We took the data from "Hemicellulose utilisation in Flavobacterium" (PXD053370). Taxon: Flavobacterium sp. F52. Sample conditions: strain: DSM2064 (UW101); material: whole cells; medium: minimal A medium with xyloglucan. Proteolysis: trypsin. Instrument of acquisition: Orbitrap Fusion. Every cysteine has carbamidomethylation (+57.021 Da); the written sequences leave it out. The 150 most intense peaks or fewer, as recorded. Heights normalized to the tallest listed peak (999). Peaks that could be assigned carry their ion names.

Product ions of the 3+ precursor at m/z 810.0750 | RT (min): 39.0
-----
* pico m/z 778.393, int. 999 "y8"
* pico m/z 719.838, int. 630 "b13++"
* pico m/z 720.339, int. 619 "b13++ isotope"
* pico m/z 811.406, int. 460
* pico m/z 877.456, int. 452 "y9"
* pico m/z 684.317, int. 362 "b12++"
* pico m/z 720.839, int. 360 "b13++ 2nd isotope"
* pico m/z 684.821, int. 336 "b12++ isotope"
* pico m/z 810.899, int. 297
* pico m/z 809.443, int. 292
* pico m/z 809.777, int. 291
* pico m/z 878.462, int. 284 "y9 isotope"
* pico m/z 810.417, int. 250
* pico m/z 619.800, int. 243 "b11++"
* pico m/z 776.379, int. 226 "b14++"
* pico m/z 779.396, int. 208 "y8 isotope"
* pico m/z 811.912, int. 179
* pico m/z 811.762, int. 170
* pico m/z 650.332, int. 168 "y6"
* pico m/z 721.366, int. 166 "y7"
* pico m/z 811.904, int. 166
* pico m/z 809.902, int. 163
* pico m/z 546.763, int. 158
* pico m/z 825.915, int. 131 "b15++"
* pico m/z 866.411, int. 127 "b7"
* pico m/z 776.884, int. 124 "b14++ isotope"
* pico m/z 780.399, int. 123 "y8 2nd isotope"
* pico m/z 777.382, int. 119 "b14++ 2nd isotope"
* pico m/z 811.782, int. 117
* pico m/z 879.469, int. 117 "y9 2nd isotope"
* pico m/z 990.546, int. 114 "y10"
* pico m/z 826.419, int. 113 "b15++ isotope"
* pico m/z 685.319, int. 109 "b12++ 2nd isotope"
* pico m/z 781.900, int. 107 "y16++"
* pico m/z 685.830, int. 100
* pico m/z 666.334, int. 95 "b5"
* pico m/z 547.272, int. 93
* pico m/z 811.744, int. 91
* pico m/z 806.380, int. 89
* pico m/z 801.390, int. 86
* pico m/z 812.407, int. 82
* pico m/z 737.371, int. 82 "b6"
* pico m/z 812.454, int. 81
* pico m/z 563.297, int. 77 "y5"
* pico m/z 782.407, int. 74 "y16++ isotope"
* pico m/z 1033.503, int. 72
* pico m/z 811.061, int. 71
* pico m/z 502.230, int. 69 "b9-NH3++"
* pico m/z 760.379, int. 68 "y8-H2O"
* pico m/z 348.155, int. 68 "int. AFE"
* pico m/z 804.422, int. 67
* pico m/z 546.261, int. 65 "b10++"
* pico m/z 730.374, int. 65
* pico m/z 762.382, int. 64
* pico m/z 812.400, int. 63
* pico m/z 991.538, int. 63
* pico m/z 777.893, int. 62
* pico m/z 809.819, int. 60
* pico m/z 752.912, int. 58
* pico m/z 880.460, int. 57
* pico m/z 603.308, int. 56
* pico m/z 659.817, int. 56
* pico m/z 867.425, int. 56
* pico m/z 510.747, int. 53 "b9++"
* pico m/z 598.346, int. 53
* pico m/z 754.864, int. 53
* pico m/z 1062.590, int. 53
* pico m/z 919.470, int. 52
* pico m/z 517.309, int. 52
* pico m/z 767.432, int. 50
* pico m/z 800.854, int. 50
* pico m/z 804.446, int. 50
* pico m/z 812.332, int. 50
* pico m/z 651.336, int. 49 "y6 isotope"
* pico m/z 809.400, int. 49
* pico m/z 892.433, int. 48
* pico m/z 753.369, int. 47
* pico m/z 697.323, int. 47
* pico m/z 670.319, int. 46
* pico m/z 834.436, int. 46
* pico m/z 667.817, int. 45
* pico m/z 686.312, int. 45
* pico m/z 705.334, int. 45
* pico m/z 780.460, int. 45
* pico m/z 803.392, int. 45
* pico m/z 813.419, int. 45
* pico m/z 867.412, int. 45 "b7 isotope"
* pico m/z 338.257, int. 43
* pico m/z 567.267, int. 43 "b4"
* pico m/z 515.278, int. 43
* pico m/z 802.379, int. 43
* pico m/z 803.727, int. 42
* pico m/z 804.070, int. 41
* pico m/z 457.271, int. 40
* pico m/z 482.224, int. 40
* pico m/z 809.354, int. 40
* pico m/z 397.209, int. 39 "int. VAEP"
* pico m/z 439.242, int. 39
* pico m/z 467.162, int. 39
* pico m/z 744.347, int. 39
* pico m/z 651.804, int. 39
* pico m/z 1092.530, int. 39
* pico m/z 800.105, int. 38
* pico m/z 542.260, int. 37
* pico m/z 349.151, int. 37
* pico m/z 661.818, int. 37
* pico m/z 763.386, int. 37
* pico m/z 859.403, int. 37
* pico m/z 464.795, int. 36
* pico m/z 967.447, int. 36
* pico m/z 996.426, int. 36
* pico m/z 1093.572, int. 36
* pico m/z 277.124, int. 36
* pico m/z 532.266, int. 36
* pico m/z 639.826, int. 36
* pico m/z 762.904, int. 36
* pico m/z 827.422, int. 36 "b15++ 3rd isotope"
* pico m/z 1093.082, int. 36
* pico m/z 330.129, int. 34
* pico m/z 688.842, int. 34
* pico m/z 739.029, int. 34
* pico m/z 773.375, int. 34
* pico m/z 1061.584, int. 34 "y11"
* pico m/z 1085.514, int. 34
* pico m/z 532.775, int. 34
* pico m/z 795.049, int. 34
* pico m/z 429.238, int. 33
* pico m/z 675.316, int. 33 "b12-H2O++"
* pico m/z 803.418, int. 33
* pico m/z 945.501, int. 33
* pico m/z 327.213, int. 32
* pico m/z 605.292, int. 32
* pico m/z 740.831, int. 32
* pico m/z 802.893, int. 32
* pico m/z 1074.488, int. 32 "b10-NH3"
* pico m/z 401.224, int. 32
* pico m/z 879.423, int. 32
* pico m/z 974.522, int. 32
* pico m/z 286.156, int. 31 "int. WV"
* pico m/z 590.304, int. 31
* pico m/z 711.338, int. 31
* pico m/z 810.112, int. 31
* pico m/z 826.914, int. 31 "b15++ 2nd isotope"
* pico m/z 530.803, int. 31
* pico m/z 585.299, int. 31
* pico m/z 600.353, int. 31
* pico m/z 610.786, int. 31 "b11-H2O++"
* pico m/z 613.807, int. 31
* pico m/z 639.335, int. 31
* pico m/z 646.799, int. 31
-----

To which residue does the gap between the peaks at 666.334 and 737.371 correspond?
The spacing of 71.037 matches alanine (A), whose residue mass is 71.037.

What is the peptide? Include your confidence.
KHDWVAEPGAFEAIVGASSTDIK
Match confidence: 99%

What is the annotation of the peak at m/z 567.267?
m/z 567.267 = b4; the first 4 residues (KHDW), charge 1+.

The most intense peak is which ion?
m/z: 778.393 | Ion: y8 | Description: the last 8 residues (GASSTDIK), charge 1+